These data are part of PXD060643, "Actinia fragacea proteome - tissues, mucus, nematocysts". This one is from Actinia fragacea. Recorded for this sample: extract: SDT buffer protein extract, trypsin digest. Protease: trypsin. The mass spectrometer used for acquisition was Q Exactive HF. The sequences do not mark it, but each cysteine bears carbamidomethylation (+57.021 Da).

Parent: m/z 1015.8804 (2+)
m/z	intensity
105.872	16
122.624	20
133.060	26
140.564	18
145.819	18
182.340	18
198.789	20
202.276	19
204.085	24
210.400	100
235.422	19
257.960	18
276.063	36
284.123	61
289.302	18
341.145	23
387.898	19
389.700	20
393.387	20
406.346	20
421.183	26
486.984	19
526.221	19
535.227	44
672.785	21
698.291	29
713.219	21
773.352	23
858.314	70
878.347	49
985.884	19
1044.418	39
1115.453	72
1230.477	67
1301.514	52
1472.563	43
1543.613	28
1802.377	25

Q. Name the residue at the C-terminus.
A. The residue is lysine (K).

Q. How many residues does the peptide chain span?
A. 18 residues long.

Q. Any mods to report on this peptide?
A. No, there is none to report.

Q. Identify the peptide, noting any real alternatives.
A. DCPDAGNADASVCYNCNK [fairly high, 90%]

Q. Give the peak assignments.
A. b2+ = 276.063; int(PDA) = 284.123; int(PDAG) = 341.145; y3+ = 421.183; int(PDAGNA) = 526.221; y4+ = 535.227; y5+ = 698.291; b7-NH3+ = 713.219; y6+ = 858.314; y16++ = 878.347; y8+ = 1044.418; y9+ = 1115.453; y10+ = 1230.477; y11+ = 1301.514; y13+ = 1472.563; y14+ = 1543.613

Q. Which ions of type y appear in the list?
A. y3, y4, y5, y6, y8, y9, y10, y11, y13, y14 and y16.